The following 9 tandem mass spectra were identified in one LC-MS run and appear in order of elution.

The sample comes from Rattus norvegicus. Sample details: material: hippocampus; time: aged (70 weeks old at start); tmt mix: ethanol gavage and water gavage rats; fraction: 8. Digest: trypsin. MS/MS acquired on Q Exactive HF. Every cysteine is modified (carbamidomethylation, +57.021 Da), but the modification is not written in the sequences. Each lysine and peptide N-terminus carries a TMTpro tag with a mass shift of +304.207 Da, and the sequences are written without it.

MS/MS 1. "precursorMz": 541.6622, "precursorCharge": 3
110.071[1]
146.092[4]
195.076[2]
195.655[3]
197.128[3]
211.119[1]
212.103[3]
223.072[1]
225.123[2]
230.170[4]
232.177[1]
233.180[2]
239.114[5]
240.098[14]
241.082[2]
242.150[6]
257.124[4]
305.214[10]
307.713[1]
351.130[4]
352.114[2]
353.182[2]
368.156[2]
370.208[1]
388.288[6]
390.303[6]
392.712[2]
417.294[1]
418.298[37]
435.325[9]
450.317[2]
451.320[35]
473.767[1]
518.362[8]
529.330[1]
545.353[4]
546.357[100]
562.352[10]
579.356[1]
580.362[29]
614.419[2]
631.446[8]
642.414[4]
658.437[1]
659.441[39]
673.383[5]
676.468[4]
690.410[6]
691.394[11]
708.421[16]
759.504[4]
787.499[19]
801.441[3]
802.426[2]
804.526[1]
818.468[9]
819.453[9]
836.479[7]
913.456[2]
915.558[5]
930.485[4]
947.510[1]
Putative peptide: LQLQQQEK
How sure: 0.99
Close rivals: none close
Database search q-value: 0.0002 | Protein's organism: Rattus norvegicus | Observed mass: 1621.965 Da
Peak labels: 546.36 (b2), 659.44 (b3), 418.30 (b1), 451.32 (y1), 580.36 (y2), 787.50 (b4), 708.42 (y3), 691.39 (y3-NH3), 305.21 (cleaved tag), 562.35 (y2-H2O), 818.47 (y4-H2O), 819.45 (y4-NH3), 518.36 (a2), 631.45 (a3), 836.48 (y4), 690.41 (y3-H2O), 242.15 (int QL), 390.30 (a1), 915.56 (b5), 257.12 (int QQ), 759.50 (a4), 642.41 (b3-NH3), 529.33 (b2-NH3), 473.77 (y5-H2O++), 947.51 (y5-NH3), 370.21 (int QLQ)

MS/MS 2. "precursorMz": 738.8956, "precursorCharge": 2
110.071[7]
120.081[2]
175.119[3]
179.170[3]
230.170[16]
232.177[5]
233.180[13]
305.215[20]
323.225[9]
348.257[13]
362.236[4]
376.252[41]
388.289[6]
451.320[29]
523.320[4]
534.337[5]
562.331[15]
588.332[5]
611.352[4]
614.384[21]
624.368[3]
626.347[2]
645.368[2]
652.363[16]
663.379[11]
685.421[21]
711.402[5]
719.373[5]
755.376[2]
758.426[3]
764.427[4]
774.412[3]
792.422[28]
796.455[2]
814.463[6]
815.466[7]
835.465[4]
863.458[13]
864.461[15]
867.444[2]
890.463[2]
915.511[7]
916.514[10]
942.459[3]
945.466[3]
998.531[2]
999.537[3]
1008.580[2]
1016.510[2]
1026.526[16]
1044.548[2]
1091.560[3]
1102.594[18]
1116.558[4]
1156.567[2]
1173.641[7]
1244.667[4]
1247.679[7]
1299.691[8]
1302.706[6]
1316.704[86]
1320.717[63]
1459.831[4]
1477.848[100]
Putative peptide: GPEMFCK
How sure: 0.90
Close rivals: none close
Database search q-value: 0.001 | Protein's organism: Rattus norvegicus | Observed mass: 1475.777 Da
Peak labels: 451.32 (y1), 305.22 (cleaved tag), 719.37 (b4), 588.33 (b3), 362.24 (b1), 611.35 (y2), 758.43 (y3), 120.08 (imm. F)
Likely co-fragmented peptide: AWTEAYK, 2+, precursor 738.92. Ions: 562.33 (b2), 614.38 (y2), 663.38 (b3), 685.42 (y3), 792.42 (b4), 814.46 (y4), 863.46 (b5), 915.51 (y5), 1026.53 (b6)

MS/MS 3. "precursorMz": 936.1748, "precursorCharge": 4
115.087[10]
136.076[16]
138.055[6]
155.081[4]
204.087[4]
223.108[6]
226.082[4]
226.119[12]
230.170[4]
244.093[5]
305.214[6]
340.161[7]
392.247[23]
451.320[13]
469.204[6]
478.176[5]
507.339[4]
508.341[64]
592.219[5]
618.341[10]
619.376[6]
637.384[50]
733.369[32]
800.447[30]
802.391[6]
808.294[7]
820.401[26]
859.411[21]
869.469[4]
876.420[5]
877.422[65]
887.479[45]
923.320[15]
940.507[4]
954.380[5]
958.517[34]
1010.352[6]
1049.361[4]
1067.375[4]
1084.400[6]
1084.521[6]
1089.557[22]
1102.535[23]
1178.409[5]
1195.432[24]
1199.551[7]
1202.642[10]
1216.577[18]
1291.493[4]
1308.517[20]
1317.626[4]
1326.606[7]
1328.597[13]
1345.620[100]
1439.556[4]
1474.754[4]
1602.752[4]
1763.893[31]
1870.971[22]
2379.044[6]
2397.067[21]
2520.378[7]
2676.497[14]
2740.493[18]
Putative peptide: SPEDSGPQNEPGYCNSEDSGQLMASYEGK
How sure: 0.99
Close rivals: none close
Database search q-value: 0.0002 | Protein's organism: Rattus norvegicus | Observed mass: 3740.670 Da
Peak labels: 1345.62 (b10), 877.42 (b6), 508.34 (y2), 637.38 (y3), 887.48 (y5), 958.52 (y6), 733.37 (b4), 800.45 (y4), 820.40 (b5), 1102.54 (b8), 392.25 (b1), 1089.56 (y7), 859.41 (b6-H2O), 2397.07 (y19), 1216.58 (b9), 136.08 (imm. Y), 1328.60 (b10-NH3), 451.32 (y1), 226.12 (int PQ), 618.34 (b3), 1202.64 (y8), 1199.55 (b9-NH3), 340.16 (int PQN), 469.20 (int PQNE), 1084.52 (b8-H2O), 2379.04 (y19-H2O), 619.38 (y3-H2O), 802.39 (b5-H2O), 305.21 (cleaved tag), 244.09 (int NE), 592.22 (int PGYCN), 478.18 (int PGYC), 155.08 (int GP), 940.51 (y6-H2O), 226.08 (int NE-H2O), 1317.63 (a10), 869.47 (y5-H2O), 1474.75 (y11)

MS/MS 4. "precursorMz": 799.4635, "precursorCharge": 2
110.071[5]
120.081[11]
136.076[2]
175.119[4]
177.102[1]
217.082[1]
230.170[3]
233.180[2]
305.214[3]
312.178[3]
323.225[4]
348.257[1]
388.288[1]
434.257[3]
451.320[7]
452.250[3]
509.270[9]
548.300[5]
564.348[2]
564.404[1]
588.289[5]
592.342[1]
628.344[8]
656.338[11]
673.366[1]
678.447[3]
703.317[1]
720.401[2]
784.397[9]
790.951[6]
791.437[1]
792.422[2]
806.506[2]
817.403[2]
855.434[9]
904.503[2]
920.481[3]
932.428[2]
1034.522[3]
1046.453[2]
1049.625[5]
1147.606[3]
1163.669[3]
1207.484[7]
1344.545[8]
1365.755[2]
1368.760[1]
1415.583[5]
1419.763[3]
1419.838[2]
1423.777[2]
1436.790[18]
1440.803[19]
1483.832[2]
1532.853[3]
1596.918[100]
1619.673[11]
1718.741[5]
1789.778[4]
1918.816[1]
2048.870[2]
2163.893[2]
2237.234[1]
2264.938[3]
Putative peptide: ENPFQNLK
How sure: 0.90
Close rivals: none close
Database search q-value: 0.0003 | Observed mass: 1596.912 Da
Peak labels: 120.08 (imm. F), 451.32 (y1), 790.95 (p-NH3++), 548.30 (b2), 305.21 (cleaved tag), 434.26 (b1), 1147.61 (b7), 1034.52 (b6), 920.48 (b5), 678.45 (y3), 792.42 (b4), 806.51 (y4), 564.40 (y2)

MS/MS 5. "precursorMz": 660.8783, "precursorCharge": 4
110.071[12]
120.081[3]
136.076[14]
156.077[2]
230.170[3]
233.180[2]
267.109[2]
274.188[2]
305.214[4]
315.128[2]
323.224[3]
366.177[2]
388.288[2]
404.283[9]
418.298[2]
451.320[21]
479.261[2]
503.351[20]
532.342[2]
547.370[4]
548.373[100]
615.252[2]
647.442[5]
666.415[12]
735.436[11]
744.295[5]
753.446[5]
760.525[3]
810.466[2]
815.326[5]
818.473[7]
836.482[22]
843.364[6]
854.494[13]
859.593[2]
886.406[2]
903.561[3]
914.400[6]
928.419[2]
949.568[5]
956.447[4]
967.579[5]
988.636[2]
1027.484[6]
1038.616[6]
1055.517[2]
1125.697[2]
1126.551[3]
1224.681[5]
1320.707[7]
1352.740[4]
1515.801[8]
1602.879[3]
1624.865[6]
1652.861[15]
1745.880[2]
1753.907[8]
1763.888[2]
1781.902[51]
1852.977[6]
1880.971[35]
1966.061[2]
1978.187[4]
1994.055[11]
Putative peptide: VVYSTLAGEQYHEVLVPK
How sure: 0.99
Close rivals: none close
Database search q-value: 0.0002 | Protein's organism: Rattus norvegicus | Observed mass: 2639.484 Da
Peak labels: 548.37 (y2), 1781.90 (b13), 1880.97 (b14), 836.48 (b5-H2O), 451.32 (y1), 503.35 (b2), 1652.86 (b12), 136.08 (imm. Y), 854.49 (b5), 666.42 (b3), 110.07 (imm. H), 1994.06 (b15), 735.44 (b4-H2O), 404.28 (b1), 1515.80 (b11), 1753.91 (a13), 1038.62 (b7), 1852.98 (a14), 1624.87 (a12), 753.45 (b4), 967.58 (b6), 949.57 (b6-H2O), 647.44 (y3), 1224.68 (b9), 305.21 (cleaved tag), 1352.74 (b10), 760.53 (y4), 1602.88 (y11), 267.11 (int HE), 1966.06 (a15), 859.59 (y5), 1763.89 (b13-H2O), 479.26 (int HEVL), 1125.70 (y7), 366.18 (int HEV), 315.13 (int GEQ), 988.64 (y6)

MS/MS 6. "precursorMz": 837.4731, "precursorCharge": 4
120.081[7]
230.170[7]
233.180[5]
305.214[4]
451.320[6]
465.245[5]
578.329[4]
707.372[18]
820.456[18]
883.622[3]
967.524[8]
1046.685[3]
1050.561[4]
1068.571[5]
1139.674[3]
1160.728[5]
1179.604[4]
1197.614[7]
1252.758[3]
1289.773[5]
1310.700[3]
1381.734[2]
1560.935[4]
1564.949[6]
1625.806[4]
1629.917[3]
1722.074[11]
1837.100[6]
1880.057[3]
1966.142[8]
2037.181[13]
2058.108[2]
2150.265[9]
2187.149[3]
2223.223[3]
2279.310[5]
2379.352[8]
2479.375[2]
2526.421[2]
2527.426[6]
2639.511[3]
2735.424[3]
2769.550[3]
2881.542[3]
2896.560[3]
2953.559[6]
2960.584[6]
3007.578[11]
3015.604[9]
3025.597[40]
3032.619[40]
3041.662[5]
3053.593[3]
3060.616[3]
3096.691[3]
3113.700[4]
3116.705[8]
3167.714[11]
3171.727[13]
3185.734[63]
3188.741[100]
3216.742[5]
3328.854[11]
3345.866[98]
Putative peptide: CLELFTELAEDKENYKK
How sure: 0.99
Close rivals: none close
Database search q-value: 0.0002 | Observed mass: 3345.863 Da
Peak labels: 707.37 (b3), 820.46 (b4), 2037.18 (y9), 1722.07 (y6), 2150.27 (y10), 967.52 (b5), 1966.14 (y8), 120.08 (imm. F), 1197.61 (b7), 1837.10 (y7), 2527.43 (y13), 451.32 (y1), 465.25 (b1), 2279.31 (y11), 1289.77 (y5), 1068.57 (b6), 1160.73 (y4), 1050.56 (b6-H2O), 305.21 (cleaved tag), 1625.81 (b11), 578.33 (b2), 1179.60 (b7-H2O), 2896.56 (b16), 883.62 (y2), 1310.70 (b8), 2187.15 (b13), 1046.69 (y3), 2769.55 (y15), 2058.11 (b12), 1381.73 (b9)

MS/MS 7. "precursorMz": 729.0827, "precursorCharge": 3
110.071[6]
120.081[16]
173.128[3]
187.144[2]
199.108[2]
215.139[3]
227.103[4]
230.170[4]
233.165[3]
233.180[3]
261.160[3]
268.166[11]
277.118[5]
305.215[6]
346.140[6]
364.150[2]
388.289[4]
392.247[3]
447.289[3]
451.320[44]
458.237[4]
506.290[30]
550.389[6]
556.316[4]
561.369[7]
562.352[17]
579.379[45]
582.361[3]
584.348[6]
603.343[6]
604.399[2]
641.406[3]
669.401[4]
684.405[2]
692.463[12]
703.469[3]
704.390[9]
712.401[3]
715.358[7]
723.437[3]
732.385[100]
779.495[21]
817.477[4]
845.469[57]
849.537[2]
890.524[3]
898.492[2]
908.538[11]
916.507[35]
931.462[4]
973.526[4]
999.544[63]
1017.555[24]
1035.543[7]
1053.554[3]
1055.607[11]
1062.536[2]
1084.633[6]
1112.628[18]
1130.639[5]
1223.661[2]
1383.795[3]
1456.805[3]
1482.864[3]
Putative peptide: SNPELATLFESIQK
How sure: 0.99
Close rivals: none close
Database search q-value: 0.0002 | Protein's organism: Rattus norvegicus | Observed mass: 2184.226 Da
Peak labels: 732.39 (b4), 999.54 (b7-H2O), 845.47 (b5), 579.38 (y2), 451.32 (y1), 916.51 (b6), 506.29 (b2), 1017.56 (b7), 779.50 (y4), 1112.63 (b8-H2O), 562.35 (y2-NH3), 120.08 (imm. F), 692.46 (y3), 1055.61 (y6), 908.54 (y5), 704.39 (a4), 715.36 (b4-NH3), 561.37 (y2-H2O), 305.22 (cleaved tag), 346.14 (int FES-H2O), 603.34 (b3), 1130.64 (b8), 277.12 (int FE), 817.48 (a5), 227.10 (int PE), 890.52 (y5-H2O), 233.17 (int LF-CO), 392.25 (b1), 261.16 (int LF), 215.14 (int TL), 364.15 (int FES), 898.49 (b6-H2O), 199.11 (int PE-CO), 187.14 (int TL-CO)

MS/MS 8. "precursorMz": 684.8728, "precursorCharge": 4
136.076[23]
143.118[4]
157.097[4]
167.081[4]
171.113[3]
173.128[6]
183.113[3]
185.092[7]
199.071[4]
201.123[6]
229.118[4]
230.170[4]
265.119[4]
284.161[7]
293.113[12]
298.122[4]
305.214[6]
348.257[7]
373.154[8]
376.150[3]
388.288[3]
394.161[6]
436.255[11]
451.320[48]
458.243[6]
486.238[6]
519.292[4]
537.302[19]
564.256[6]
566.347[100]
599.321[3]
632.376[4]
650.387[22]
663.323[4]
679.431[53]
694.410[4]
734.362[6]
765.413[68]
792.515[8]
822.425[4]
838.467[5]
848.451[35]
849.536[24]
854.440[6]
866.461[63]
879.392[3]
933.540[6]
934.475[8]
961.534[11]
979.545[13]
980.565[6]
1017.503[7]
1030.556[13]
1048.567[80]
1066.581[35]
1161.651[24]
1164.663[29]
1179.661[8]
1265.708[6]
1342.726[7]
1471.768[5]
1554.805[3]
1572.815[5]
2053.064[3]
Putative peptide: MTLDTLSIYETPSMGLLDK
How sure: 0.99
Close rivals: none close
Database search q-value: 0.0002 | Protein's organism: Rattus norvegicus | Observed mass: 2735.462 Da
Peak labels: 566.35 (y2), 1048.57 (b7-H2O), 765.41 (b4), 866.46 (b5), 679.43 (y3), 451.32 (y1), 848.45 (b5-H2O), 1066.58 (b7), 1164.66 (y8), 1161.65 (b8-H2O), 849.54 (y5), 136.08 (imm. Y), 650.39 (b3), 537.30 (b2), 979.55 (b6), 293.11 (int YE), 436.26 (b1), 961.53 (b6-H2O), 373.15 (int PSMG), 1179.66 (b8), 792.52 (y4), 185.09 (int PS), 1342.73 (b9), 201.12 (int LS), 173.13 (int LS-CO), 305.21 (cleaved tag), 394.16 (int YET), 1265.71 (y9), 486.24 (int PSMGL), 1471.77 (b10), 1572.82 (b11), 838.47 (a5), 632.38 (b3-H2O), 167.08 (int PS-H2O), 519.29 (b2-H2O), 265.12 (int YE-CO), 229.12 (int LD), 157.10 (int PS-CO), 143.12 (int GL-CO), 599.32 (int PSMGLL), 183.11 (int LS-H2O), 376.15 (int YET-H2O), 1554.81 (b11-H2O), 171.11 (int GL)

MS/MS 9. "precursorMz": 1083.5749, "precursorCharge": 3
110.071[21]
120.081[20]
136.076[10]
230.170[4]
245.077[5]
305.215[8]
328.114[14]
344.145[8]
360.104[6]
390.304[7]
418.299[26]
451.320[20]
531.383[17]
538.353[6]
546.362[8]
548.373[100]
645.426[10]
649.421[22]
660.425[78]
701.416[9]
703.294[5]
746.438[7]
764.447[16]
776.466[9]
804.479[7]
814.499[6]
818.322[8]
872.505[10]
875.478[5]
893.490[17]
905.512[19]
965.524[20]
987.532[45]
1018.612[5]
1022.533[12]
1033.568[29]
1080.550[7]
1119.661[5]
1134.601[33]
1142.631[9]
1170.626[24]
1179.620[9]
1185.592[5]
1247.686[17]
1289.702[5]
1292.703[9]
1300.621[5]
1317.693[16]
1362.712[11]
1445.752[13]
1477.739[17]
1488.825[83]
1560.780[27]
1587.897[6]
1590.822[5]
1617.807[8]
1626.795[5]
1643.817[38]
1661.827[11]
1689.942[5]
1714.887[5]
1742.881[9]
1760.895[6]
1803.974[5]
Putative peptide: IQVMEQHFQDTVPVIVDYCLLLQR
How sure: 0.99
Close rivals: none close
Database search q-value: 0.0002 | Observed mass: 3247.703 Da
Peak labels: 1488.83 (y12), 1643.82 (b11-H2O), 1033.57 (b6), 1560.78 (b10), 418.30 (b1), 1170.63 (b7), 110.07 (imm. H), 965.52 (y7), 120.08 (imm. F), 905.51 (b5), 893.49 (y15-H2O++), 1317.69 (b8), 1445.75 (b9), 1661.83 (b11), 645.43 (b3), 136.08 (imm. Y), 776.47 (b4), 1742.88 (b12-H2O), 1292.70 (y10), 1142.63 (a7), 1179.62 (y9), 305.22 (cleaved tag), 546.36 (b2), 390.30 (a1), 1080.55 (y8), 1587.90 (y13), 1760.90 (b12), 1289.70 (a8), 1803.97 (y15)